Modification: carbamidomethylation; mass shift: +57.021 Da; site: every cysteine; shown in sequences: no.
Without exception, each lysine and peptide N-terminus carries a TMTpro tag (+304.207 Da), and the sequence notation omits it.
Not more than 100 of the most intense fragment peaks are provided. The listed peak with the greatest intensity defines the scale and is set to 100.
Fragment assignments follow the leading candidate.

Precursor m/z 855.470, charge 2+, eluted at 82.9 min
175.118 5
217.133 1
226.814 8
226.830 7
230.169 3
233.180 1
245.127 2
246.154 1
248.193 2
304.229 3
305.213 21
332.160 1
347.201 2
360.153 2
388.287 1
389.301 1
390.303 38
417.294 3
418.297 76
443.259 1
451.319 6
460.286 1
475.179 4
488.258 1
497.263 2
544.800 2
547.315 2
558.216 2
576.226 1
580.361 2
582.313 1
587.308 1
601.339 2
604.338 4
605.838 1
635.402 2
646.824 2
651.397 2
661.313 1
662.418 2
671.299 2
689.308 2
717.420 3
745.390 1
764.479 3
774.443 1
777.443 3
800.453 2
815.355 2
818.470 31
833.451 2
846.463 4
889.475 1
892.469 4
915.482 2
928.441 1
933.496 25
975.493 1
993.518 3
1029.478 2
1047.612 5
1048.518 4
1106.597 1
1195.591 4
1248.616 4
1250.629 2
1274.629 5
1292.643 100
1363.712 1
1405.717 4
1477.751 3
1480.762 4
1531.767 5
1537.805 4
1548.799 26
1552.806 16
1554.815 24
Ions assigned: 175.118 (y1), 246.154 (y2), 347.201 (y3), 460.286 (y4), 547.315 (y5), 604.338 (y6), 717.420 (y7), 818.470 (y8), 933.496 (y9), 1048.518 (y10), 1195.591 (y11), 1292.643 (y12), 646.824 (y12^2+), 418.297 (b1), 662.418 (b3), 777.443 (b4), 892.469 (b5), 993.518 (b6), 1106.597 (b7), 443.259 (y4-17), 587.308 (y6-17), 800.453 (y8-18), 915.482 (y9-18), 1274.629 (y12-18), 390.303 (a1), 846.463 (precursor-18^2+), 217.133 (int. PF-28), 245.127 (int. PF), 360.153 (int. PFD), 475.179 (int. PFDD), 576.226 (int. PFDDT), 689.308 (int. PFDDTL), 305.213 (tag ion)
First choice: IPFDDTLGSLTAR
Est. probability: 0.99
PTMs: only the fixed ones | Matched intensity: 68%

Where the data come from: Enzyme: trypsin. Source instrument: Orbitrap Fusion Lumos.